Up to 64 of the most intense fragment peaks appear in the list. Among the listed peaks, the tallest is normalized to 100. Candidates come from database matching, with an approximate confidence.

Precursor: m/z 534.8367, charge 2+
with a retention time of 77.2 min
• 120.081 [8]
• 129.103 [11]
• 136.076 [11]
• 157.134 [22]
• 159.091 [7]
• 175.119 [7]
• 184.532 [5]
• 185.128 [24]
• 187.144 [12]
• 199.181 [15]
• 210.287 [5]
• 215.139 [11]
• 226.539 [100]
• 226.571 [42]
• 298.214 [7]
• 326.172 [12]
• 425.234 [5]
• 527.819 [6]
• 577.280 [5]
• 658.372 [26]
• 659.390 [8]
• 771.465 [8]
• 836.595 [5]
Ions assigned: 658.372 (y6) | 771.465 (y7 +L) | 185.128 (b2 +AL) | 298.214 (b3 +L) | 129.103 (y1-H2O) | 157.134 (a2) | 326.172 (internal LPD)
Potential peptides:
- ALLLPDLVSK, 90%
Molecular formula: C50H89N11O14 | Precursor error: -0.2 ppm | Bonds covered: 3 of 9 | Protein match: chitin synthase (FOMPIDRAFT_72097, S8ECB2) | Protein positions: 703-712 | Residues whose order the peaks leave open: A1-L2, P5-K10

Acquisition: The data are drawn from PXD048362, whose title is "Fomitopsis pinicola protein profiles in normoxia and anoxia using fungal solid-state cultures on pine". Sample from Fomitopsis pinicola. Protease used: trypsin. Recorded on Orbitrap Exploris 480.